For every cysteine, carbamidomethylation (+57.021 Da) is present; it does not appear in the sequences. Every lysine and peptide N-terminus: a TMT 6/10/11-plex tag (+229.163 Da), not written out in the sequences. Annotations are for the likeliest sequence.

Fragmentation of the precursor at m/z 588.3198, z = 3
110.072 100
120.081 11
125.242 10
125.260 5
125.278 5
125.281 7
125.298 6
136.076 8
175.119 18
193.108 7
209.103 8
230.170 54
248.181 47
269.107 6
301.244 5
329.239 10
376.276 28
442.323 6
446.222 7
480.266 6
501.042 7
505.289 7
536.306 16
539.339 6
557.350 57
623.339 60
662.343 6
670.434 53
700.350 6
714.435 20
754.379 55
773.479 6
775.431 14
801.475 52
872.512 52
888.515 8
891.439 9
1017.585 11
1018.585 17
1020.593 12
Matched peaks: 110.072 is Imm-H | 209.103 is AH internal | 230.170 is whole tag | 269.107 is HM internal | 301.244 is a1 | 329.239 is b1 | 376.276 is y1 | 442.323 is b2 | 446.222 is y5^2+ | 505.289 is b7^2+ | 536.306 is y2 | 539.339 is b3-H2O | 557.350 is b3 | 623.339 is y3 | 670.434 is b4 | 754.379 is y4 | 773.479 is a5 | 801.475 is b5 | 872.512 is b6 | 891.439 is y5
Call: VIDLMAHMSCK
ID confidence: 99%
Explained intensity: 72%
Cleavages seen: 10 of 10
Protein match: Glyceraldehyde-3-phosphate dehydrogenase (gapdh, A0A8C4ZDS6)
Location: 324-334
Precursor neutral mass: 1761.938 Da
Order not shown by the fragments: none

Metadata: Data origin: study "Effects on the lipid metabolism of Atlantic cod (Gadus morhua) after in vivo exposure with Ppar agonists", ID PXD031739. Material from Gadus morhua was analysed. Conditions of this sample: material: liver. Protease used: trypsin. Note that the data were acquired on Q Exactive with HCD fragmentation.